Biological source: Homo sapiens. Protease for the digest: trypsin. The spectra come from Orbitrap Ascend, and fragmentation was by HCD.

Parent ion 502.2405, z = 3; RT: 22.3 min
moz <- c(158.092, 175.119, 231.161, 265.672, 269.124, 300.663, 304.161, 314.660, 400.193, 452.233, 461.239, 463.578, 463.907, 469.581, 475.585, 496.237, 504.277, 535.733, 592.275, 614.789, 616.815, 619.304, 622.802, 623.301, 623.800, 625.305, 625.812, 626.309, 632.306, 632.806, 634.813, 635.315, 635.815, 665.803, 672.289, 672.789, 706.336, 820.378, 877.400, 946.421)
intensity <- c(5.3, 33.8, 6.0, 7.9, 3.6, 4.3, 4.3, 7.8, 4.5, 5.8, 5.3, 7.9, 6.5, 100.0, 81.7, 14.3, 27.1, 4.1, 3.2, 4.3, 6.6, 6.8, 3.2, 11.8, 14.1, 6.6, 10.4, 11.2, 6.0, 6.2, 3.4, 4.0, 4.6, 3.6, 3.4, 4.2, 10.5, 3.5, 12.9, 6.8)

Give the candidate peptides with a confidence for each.
(tmtpro)-RS(ph)GNSDSIER
Certainty: confident

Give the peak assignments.
m/z 158.092: y1-NH3+
m/z 175.119: y1+
m/z 231.161: b1++
m/z 265.672: b2-H3PO4++
m/z 304.161: y2+
m/z 314.660: b2++
m/z 400.193: b4++
m/z 452.233: b6-H3PO4++
m/z 469.581: precursor-H3PO4+++
m/z 496.237: precursor-H2O+++
m/z 504.277: y4+
m/z 535.733: b7-H2O++
m/z 592.275: b8-H2O++
m/z 616.815: b9-H3PO4++
m/z 619.304: y5+
m/z 665.803: b9++
m/z 706.336: y6+
m/z 820.378: y7+
m/z 877.400: y8+
m/z 946.421: y9-H3PO4+